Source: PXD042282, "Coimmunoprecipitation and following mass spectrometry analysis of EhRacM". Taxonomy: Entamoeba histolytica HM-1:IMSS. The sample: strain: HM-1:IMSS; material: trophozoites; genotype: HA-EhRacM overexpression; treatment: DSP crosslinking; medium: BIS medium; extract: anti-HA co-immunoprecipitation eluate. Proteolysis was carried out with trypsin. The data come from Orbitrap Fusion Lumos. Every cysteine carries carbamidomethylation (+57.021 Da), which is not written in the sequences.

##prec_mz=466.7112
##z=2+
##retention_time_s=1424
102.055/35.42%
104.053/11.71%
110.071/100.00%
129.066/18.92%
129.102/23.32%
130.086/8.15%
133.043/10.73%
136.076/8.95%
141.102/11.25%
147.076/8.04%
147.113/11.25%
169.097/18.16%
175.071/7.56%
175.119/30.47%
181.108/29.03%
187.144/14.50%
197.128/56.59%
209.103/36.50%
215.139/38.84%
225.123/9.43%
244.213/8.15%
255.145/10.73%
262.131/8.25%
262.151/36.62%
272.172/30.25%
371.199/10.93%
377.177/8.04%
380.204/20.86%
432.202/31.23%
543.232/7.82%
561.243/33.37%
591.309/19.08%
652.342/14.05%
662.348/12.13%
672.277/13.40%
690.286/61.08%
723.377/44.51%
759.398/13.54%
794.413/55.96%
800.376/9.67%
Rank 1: EIEECPR
Est. probability: 99%
Mods: only the fixed ones
Calculated monoisotopic mass: 931.4069 Da
Error: +1.0 ppm
Explained intensity: 33%
Cleavages seen: 5 of 6
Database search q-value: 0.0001
Species: Entamoeba histolytica
Marked peaks: 175.119 = y1 | 272.172 = y2 | 432.202 = y3 | 561.243 = y4 | 690.286 = y5 | 255.145 = y2-17 | 543.232 = y4-18 | 672.277 = y5-18 | 225.123 = b2-18 | 102.055 = a1 | 215.139 = a2 | 133.043 = immonium C(cam)